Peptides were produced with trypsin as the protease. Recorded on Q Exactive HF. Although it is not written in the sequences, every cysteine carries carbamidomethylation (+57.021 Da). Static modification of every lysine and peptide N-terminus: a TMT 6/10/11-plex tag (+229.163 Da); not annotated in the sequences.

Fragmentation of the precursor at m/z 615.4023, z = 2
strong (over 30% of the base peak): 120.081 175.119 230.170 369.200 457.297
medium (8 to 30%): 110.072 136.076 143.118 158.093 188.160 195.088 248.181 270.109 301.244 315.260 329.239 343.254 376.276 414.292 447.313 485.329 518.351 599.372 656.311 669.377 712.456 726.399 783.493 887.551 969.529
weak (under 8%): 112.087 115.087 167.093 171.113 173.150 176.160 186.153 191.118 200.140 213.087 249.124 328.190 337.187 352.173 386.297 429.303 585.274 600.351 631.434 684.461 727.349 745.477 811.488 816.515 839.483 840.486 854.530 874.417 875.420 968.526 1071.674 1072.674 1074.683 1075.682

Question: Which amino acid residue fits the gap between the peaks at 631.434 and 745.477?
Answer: For a gap of 114.043, the match is asparagine (N), with residue mass 114.043.

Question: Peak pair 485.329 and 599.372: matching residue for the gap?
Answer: The interval measures 114.043 and matches asparagine (N), residue mass 114.043.

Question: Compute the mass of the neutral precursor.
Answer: (m/z − 1.00728) × 2 = 1228.790 Da.

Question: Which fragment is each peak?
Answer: 376.276 is y1+ | 447.313 is y2+ | 518.351 is y3+ | 631.434 is y4+ | 745.477 is y5+ | 816.515 is y6+ | 887.551 is y7+ | 343.254 is b1+ | 414.292 is b2+ | 485.329 is b3+ | 599.372 is b4+ | 712.456 is b5+ | 783.493 is b6+ | 854.530 is b7+ | 429.303 is y2-H2O+ | 315.260 is a1+ | 386.297 is a2+ | 684.461 is a5+ | 230.170 is whole tag

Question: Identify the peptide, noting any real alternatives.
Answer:
1. LAANLAAK [99%]
Probable co-eluting peptide: VQPDGLEFAATDGHR [z=3] - 175.119 is y1+ | 369.200 is y3+ | 457.297 is b2+ | 585.274 is y5+ | 656.311 is y6+ | 669.377 is b4+ | 726.399 is b5+ | 727.349 is y7+ | 839.483 is b6+ | 874.417 is y8+ | 968.526 is b7+